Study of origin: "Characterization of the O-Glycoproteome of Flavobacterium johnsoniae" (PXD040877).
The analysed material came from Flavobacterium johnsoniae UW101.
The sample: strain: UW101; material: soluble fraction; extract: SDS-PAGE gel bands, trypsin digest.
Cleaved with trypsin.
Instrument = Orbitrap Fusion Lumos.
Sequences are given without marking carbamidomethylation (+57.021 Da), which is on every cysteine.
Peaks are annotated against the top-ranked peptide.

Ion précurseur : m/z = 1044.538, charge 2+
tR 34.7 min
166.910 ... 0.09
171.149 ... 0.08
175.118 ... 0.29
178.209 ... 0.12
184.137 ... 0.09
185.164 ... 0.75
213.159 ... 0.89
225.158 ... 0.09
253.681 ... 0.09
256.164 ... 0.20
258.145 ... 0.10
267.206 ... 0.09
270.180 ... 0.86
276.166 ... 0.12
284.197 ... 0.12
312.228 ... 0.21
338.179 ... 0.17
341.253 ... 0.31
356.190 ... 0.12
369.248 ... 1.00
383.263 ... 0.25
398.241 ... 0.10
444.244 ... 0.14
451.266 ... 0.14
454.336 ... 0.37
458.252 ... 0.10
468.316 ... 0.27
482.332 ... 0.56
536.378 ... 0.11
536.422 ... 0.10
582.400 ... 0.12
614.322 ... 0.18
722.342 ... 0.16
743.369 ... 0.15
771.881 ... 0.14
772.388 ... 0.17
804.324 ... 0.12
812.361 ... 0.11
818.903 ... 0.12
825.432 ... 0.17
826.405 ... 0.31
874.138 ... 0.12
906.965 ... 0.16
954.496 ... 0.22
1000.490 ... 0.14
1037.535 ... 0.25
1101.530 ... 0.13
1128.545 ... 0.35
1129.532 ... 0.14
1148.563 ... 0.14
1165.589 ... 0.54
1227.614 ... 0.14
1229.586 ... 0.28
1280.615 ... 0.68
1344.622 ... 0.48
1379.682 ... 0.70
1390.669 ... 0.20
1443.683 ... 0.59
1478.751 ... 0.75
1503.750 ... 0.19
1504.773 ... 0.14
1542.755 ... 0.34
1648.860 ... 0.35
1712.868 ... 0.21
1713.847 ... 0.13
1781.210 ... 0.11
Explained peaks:
- 175.118: y1 +R
- 338.179: y2 +Y
- 451.266: y3 +L
- 614.322: y4 +Y
- 743.369: y5 +E
- 213.159: b2 +LV
- 312.228: b3 +V
- 369.248: b4 +G
- 482.332: b5 +I
- 826.405: y6-CH4SO
- 954.496: y7-CH4SO
- 1000.490: y7-H2O
- 1101.530: y8-CH4SO
- 1229.586: y9-CH4SO
- 1344.622: y10-CH4SO
- 1443.683: y11-CH4SO
- 1542.755: y12-CH4SO
- 1712.868: y14-CH4SO
- 185.164: a2
- 341.253: a4
- 454.336: a5
- 256.164: int. VVG
- 270.180: int. VGI
Rank 1: LVVGIVVDQM(+15.99)KM(+15.99)EYLYR - 98%
Mods: oxidation on M10 and oxidation on M12; Formula: C94H154N22O27S2; Calculated mass: 2087.0795 Da; Matched intensity: 51%; Bond coverage: 9 of 16; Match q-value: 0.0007; Neutral mass: 2087.061 Da; Residues the ladder does not order: L1-V2, V6-M12